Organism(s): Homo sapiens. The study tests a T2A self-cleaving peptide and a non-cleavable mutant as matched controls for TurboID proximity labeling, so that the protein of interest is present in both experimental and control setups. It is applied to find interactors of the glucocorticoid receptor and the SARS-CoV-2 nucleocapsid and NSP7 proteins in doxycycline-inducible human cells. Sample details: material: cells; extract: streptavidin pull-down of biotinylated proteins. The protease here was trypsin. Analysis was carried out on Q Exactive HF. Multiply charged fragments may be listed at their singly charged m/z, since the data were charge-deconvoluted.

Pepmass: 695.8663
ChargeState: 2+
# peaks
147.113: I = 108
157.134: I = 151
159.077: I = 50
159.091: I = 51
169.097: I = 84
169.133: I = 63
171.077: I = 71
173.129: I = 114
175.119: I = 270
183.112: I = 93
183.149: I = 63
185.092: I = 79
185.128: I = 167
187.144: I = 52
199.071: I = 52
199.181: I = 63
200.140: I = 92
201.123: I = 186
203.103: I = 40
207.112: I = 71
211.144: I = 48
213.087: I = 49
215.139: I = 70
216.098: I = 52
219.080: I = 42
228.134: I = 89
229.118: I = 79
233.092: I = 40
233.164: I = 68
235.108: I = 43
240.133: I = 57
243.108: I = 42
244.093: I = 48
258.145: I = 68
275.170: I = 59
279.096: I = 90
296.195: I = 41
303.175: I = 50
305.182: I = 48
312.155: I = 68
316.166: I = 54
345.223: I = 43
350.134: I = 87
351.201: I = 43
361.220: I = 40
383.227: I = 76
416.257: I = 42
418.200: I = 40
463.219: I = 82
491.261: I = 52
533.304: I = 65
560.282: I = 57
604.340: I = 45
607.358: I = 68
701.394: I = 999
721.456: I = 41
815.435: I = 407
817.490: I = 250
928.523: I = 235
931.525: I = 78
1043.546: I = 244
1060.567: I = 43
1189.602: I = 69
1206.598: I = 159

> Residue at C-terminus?
Arginine (R).

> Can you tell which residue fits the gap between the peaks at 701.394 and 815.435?
The residue mass of asparagine (N) is 114.043, which matches the gap of 114.041.

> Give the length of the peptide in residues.
A total of 13 residues.

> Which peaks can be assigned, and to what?
175.12 is y1 +R, 345.22 is y3 +GL, 533.30 is y5 +ST, 604.34 is y6 +A, 701.39 is y7 +P, 351.20 is y7²⁺, 815.44 is y8 +N, 928.52 is y9 +L, 1043.55 is y10 +D, 185.13 is b2 +LA, 463.22 is b4 +YD, 157.13 is a2, 159.08 is internal-AS, 169.10 is internal-PA, 200.14 is internal-LN-CO, 201.12 is internal-DL-CO, 207.11 is internal-AY-CO, 228.13 is internal-LN, 229.12 is internal-DL, 235.11 is internal-AY, 279.10 is internal-YD, 350.13 is internal-AYD

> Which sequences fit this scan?
LAYDLNPASTGLR
Estimated confidence: high
Could also be: none close

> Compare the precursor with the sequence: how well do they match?
The theoretical m/z is 695.8699, which gives an error of -5.2 ppm.

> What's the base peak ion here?
The peak at m/z 701.394 is assigned to y7, which represents the last 7 residues (PASTGLR), charge 1+.

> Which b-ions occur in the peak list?
b2 and b4.

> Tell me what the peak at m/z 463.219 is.
The m/z 463.219 peak is b4, meaning the first 4 residues (LAYD), charge 1+.